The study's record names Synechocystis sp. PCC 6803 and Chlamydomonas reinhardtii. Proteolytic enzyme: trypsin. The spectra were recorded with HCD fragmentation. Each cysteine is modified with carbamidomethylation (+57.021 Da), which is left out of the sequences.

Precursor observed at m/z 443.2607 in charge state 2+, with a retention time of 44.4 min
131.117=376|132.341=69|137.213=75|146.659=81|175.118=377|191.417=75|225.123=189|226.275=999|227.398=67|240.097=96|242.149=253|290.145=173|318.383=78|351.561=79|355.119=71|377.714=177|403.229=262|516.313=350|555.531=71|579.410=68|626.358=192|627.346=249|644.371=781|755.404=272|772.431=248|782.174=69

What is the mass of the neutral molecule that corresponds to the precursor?
884.507 Da, i.e. (m/z − 1.00728) × 2.

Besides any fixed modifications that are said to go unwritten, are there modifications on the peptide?
No reportable modification.

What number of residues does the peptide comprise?
7 residues long.

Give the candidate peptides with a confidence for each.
{"LQQLLDR": 0.99}

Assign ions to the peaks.
175.118 [y(1)]; 290.145 [y(2)]; 403.229 [y(3)]; 516.313 [y(4)]; 644.371 [y(5)]; 772.431 [y(6)]; 242.149 [b(2)]; 626.358 [y(5)-H2O]; 627.346 [y(5)-NH3]; 755.404 [y(6)-NH3]; 377.714 [y(6)-H2O^2]; 225.123 [b(2)-NH3]

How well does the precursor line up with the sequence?
That is an error of -1.3 ppm, since the calculated m/z is 443.2613.

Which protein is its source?
Ribosome biogenesis protein BOP1 homolog (CHLREDRAFT_111274, A8ID74, Chlamydomonas reinhardtii), residues 209 to 215; number of other genes with the same peptide: 3.

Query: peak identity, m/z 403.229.
m/z 403.229 is y(3): the last 3 residues (LDR), charge 1+.

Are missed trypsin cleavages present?
It has none.